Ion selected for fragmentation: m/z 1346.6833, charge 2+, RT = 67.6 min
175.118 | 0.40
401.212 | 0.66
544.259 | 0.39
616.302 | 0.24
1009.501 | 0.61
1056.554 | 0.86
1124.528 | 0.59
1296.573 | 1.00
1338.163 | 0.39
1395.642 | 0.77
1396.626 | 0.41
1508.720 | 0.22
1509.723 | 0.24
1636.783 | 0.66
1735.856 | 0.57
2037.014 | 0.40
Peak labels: y1 +R 175.12 | y3 +PE 401.21 | y5 +TN 616.30 | y8 +FFV 1009.50 | y9 +D 1124.53 | y11 +GD 1296.57 | y12 +V 1395.64 | y13 +I 1508.72 | y14 +Q 1636.78 | y15 +V 1735.86 | b5 544.26 | b10 1056.55 | precursor-NH3++ 1338.16 | y13 M+1 1509.72
Ranking: {"ALTEEIGDKVQIVGDDFFVTNPER": "90%"}
Modifications: none
Calculated monoisotopic mass: 2691.3392 Da
Error: +4.8 ppm
Cleavages seen: 11 of 23
Residues whose order the peaks leave open: A1-E5, I6-K9, G14-D15, F17-V19, T20-N21, P22-E23

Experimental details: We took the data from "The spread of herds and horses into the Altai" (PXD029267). Conditions of this sample: organism: Homo sapiens; material: dental calculus (ancient). Protease for the digest: trypsin. Mass spectrometer: Q Exactive HF.